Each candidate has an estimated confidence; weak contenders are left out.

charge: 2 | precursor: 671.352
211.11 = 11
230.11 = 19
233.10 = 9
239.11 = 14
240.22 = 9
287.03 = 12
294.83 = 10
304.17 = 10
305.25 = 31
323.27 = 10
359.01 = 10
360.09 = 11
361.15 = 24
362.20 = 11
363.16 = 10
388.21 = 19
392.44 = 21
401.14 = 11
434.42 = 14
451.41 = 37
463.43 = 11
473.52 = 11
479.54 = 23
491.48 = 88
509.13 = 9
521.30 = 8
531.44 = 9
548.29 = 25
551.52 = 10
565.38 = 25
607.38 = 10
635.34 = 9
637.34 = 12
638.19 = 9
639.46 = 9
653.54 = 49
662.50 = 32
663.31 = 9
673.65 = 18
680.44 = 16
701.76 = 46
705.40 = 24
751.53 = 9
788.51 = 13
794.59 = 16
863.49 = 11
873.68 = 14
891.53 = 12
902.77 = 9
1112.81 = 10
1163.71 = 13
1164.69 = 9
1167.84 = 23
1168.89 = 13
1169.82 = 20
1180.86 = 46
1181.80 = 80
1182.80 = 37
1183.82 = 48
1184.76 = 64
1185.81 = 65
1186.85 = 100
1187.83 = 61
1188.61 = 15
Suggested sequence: (tmtpro)-SSPEVSFER - 0.90
Theoretical neutral mass: 1340.6897 Da
Share of listed intensity explained: 17%
Bonds covered: 6 of 8
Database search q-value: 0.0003
Species: Mus musculus
Neutral mass: 1340.689 Da
Order not shown by the fragments: P3-E4, V5-S6
Annotation: 304.17 is y(2), 637.34 is y(5), 863.49 is y(7), 392.44 is b(1), 479.54 is b(2), 705.40 is b(4), 891.53 is b(6), 1167.84 is b(8), 434.42 is y(3)-NH3, 873.68 is b(6)-H2O, 451.41 is y(3) or a(2), 662.50 is precursor-H2O 2+, 1168.89 is b(8) iso1

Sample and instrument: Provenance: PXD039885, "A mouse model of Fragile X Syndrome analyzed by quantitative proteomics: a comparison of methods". This one is from Mus musculus. Cryopulverized cerebellum lysed by sonication, DTT/CAA, SP3 cleanup and on-bead Trypsin/LysC digestion; TMTpro labeling and high pH reverse phase fractionation; EASY-nLC 1200, 50 cm EASY-Spray column, Orbitrap Eclipse with MS2, SPS-MS3 or RTS-MS3 acquisition. Recorded for this sample: material: cerebellum; tmt mix: wild type and Fmr1 knockout. The protein sample was treated with trypsin for digestion. Fragmentation: HCD; instrument: Orbitrap Eclipse. Fragment tolerance: 0.5 m/z.